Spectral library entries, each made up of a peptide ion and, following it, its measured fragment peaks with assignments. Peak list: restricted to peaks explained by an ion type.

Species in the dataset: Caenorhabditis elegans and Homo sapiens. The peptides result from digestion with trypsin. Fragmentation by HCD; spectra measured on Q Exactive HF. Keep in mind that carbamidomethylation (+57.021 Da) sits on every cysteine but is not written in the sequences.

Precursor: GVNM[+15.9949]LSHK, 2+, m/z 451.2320
(72.08,19) "immonium V";
(84.08,17) "immonium K-NH3";
(86.10,10) "immonium L/I";
(87.06,10) "immonium N";
(110.07,13) "immonium H";
(129.10,100) "a2";
(130.09,8) "y1-NH3";
(147.11,20) "y1";
(157.10,19) "b2";
(225.10,7) "int(SH)";
(262.09,4) "int(NM[+15.9949])";
(266.16,4) "y2-H2O";
(271.14,4) "b3";
(284.17,9) "y2";
(341.19,4) "y6-CH4SO^2";
(371.20,8) "y3";
(373.19,9) "y6^2";
(419.23,3) "p-CH4SO^2";
(484.29,6) "y4";
(567.32,3) "y5-CH4SO";
(681.37,10) "y6-CH4SO";
(728.34,3) "y6-NH3";
(745.37,10) "y6"
ID confidence: 99%

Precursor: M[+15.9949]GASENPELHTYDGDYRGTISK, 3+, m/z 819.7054
(205.06,100) "b2";
(212.10,53) "b3-CH4SO";
(216.10,27) "int(GAS)";
(234.15,33) "y2";
(276.10,94) "b3";
(412.74,34) "y7^2";
(688.33,22) "y12^2";
(747.85,22) "y13-H2O^2";
(756.85,37) "y13^2";
(813.40,23) "y14^2";
(824.46,58) "y7";
(917.44,24) "y16-H2O^2";
(926.45,81) "y16^2";
(983.46,29) "y17^2";
(996.51,44) "y9";
(1082.47,21) "b10";
(1091.49,40) "y19^2";
(1111.52,32) "y10";
(1127.03,25) "y20^2";
(1274.59,36) "y11";
(1375.64,77) "y12";
(1512.70,37) "y13"
ID confidence: 99%

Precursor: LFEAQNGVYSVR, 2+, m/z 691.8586
(101.07,13) "immonium Q";
(102.06,12) "immonium E";
(120.08,85) "immonium F";
(136.08,42) "immonium Y";
(175.12,38) "y1";
(187.11,6) "int(SV)";
(200.10,9) "int(AQ)";
(233.17,100) "a2";
(249.12,11) "int(FE-CO)";
(261.16,56) "b2";
(277.12,22) "int(FE)";
(348.15,8) "int(FEA)";
(361.22,14) "y3";
(390.20,17) "b3";
(524.28,27) "y4";
(680.37,27) "y6";
(777.39,6) "y7-NH3";
(794.42,41) "y7";
(905.45,8) "y8-NH3";
(922.48,32) "y8";
(976.48,7) "y9-NH3";
(993.51,45) "y9";
(1104.54,7) "y10-H2O";
(1105.52,7) "y10-NH3";
(1122.56,49) "y10";
(1269.62,9) "y11"
ID confidence: 99%